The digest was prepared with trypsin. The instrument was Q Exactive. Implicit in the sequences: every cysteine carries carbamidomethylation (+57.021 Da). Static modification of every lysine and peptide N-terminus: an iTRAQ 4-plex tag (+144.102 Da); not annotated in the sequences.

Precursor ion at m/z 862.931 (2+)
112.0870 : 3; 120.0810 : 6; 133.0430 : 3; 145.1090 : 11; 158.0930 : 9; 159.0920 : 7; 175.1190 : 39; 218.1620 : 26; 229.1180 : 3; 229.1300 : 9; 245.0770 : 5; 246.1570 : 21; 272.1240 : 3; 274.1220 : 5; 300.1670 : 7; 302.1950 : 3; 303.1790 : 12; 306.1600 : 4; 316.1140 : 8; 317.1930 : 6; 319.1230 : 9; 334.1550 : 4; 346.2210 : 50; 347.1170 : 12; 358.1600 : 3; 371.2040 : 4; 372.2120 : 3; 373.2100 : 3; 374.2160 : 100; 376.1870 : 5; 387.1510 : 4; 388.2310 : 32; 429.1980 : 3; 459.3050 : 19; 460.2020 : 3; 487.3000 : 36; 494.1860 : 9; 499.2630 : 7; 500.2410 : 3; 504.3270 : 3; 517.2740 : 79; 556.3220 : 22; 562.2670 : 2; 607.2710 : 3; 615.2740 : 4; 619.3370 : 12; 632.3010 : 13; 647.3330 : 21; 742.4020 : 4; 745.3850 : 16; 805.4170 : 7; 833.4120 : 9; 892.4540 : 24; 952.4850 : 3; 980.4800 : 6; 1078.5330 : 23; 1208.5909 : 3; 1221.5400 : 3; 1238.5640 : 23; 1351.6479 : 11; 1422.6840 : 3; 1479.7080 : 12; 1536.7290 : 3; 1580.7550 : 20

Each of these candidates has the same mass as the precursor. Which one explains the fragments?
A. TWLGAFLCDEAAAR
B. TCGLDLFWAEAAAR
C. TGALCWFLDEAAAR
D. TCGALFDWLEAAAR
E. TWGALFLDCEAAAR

Option C, TGALCWFLDEAAAR.

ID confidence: 0.99
Peak annotations: y1 175.1190, y3 317.1930, y4 388.2310, y5 517.2740, y6 632.3010, y7 745.3850, y8 892.4540, y9 1078.5330, y10 1238.5640, y11 1351.6479, y12 1422.6840, b1 246.1570, b2 303.1790, b3 374.2160, b4 487.3000, b5 647.3330, b6 833.4120, b7 980.4800, b9 1208.5909, b12 1479.7080, y1-17 158.0930, y2-17 229.1300, y3-17 300.1670, y4-17 371.2040, y5-18 499.2630, y6-17 615.2740, y10-17 1221.5400, a1 218.1620, a3 346.2210, a4 459.3050, a5 619.3370, a6 805.4170, a7 952.4850, int LD 229.1180, int DE 245.0770, int EAA 272.1240, int LC 274.1220, int WF-28 306.1600, int DEA 316.1140, int CW-28 319.1230, int WF 334.1550, int CW 347.1170, int LDE 358.1600, int FLD 376.1870, int DEAA 387.1510, int LDEA 429.1980, int LCW 460.2020, int CWF 494.1860, int WFLD 562.2670, int LCWF 607.2710, imm. R-17 112.0870, imm. F 120.0810, imm. C(cam) 133.0430, imm. W 159.0920, intact tag 145.1090